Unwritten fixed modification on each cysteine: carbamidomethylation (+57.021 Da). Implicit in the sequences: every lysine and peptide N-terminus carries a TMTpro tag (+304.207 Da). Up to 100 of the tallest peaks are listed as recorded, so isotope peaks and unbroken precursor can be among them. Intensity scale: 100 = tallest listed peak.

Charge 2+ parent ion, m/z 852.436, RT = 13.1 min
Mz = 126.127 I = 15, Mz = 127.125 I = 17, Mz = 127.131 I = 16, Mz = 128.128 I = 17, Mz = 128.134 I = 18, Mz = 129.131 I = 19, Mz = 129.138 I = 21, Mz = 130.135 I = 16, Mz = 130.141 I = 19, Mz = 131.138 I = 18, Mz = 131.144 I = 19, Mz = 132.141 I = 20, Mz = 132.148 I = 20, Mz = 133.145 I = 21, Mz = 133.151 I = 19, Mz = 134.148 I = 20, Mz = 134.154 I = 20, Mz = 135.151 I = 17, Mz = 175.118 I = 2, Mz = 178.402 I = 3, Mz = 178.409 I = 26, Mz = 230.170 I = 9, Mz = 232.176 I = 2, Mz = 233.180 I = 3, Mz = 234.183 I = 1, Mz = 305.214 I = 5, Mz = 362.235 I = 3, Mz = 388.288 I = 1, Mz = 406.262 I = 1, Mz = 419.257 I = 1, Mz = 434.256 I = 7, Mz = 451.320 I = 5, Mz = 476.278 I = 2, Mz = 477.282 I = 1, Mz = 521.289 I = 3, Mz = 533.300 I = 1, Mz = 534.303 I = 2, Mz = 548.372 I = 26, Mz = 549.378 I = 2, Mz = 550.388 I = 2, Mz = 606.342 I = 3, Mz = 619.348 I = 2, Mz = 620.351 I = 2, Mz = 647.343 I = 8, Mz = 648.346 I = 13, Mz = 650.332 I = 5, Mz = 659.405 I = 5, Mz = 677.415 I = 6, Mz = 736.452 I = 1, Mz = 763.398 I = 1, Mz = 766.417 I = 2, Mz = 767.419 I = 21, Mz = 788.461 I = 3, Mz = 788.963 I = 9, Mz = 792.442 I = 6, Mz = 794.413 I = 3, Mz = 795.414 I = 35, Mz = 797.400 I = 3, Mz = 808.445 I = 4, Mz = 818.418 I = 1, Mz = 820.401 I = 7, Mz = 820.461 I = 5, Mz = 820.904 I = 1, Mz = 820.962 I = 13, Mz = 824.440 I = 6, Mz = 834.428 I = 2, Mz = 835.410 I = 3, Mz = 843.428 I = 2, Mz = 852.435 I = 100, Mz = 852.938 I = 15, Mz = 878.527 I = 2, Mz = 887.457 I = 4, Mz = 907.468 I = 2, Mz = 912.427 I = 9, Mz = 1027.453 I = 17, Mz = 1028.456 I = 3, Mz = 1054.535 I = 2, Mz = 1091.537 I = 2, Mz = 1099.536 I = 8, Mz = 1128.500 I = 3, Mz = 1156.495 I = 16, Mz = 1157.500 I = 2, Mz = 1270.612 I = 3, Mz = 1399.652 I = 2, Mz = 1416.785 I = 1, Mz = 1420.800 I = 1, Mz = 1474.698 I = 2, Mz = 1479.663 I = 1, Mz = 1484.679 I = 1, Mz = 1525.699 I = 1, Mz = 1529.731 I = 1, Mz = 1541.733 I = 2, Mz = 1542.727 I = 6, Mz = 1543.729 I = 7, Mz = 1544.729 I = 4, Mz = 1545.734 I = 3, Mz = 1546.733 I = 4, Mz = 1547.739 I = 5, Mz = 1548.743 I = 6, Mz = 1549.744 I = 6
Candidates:
  ESEFDDEPK	secure, 99%
Mods: only the fixed ones
Elemental formula: C62[13C]14H116N12[15N]4O27
Matched intensity: 68%
Bonds covered: 8 of 8
Protein's organism: Homo sapiens
Annotated peaks: 451.320 y1+ | 548.372 y2+ | 677.415 y3+ | 792.442 y4+ | 907.468 y5+ | 1054.535 y6+ | 1270.612 y8+ | 434.256 b1+ | 521.289 b2+ | 650.332 b3+ | 797.400 b4+ | 912.427 b5+ | 1027.453 b6+ | 1156.495 b7+ | 659.405 y3-H2O+ | 406.262 a1+ | 1128.500 a7+ | 843.428 p-H2O++ | 852.435 p++ | 305.214 whole tag | 126.127 tag reporter | 127.125 tag reporter | 127.131 tag reporter | 128.128 tag reporter | 128.134 tag reporter | 129.131 tag reporter | 129.138 tag reporter | 130.135 tag reporter | 130.141 tag reporter | 131.138 tag reporter | 131.144 tag reporter | 132.141 tag reporter | 132.148 tag reporter | 133.145 tag reporter | 133.151 tag reporter | 134.148 tag reporter | 134.154 tag reporter | 135.151 tag reporter | 549.378 y2+ isotope | 852.938 p++ isotope | 1028.456 b6+ isotope | 1157.500 b7+ isotope

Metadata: This sample is of Homo sapiens origin. Digestion enzyme: trypsin. MS instrument: Orbitrap Fusion Lumos | fragmentation: HCD.